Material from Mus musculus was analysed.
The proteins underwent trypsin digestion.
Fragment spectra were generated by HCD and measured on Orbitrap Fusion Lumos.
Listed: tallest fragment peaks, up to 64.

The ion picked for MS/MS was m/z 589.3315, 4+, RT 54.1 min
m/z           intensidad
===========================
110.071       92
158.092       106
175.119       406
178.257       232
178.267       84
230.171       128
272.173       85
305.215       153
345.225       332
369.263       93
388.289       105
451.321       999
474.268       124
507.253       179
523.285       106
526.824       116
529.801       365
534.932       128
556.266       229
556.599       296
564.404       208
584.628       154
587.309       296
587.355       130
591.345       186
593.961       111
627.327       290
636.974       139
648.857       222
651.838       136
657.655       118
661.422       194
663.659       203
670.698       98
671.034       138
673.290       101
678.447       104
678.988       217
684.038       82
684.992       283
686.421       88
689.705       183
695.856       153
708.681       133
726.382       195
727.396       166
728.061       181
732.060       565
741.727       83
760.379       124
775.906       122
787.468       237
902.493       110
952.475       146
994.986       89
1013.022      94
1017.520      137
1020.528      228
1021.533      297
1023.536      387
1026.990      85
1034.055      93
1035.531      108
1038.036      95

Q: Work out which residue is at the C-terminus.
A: Arginine [R].

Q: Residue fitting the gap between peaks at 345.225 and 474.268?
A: The gap amounts to 129.043; the matching residue is glutamate (E) at residue mass 129.043.

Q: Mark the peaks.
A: {"y1": 175.119, "y3": 345.225, "y4": 474.268, "y5": 587.355, "y6": 686.421, "y7": 787.468, "y8": 902.493, "y9++": 529.801, "y11++": 651.838, "b1++": 369.263, "b3++": 526.824, "b4++": 591.345, "b5++": 648.857, "b7+++": 523.285, "b11+++": 670.698, "b12++": 1034.055, "b12+++": 689.705, "b13+++": 727.396, "y1-NH3": 158.092, "b7-NH3++": 775.906, "whole tag": 305.215, "b11+++ isotope": 671.034}

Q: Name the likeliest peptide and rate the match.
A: [+304.2071]-K[+304.2071]WEEDRDTVIEGLR [99%]

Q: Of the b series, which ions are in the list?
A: b1, b3, b4, b5, b7, b11, b12 and b13.

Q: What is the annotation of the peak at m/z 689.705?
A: At m/z 689.705 the ion is b12+++, which denotes the first 12 residues (KWEEDRDTVIEG), charge 3+.

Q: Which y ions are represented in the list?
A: y1, y3, y4, y5, y6, y7, y8, y9 and y11.

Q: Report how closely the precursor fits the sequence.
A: theoretical_mz=589.3295; error=+3.5 ppm.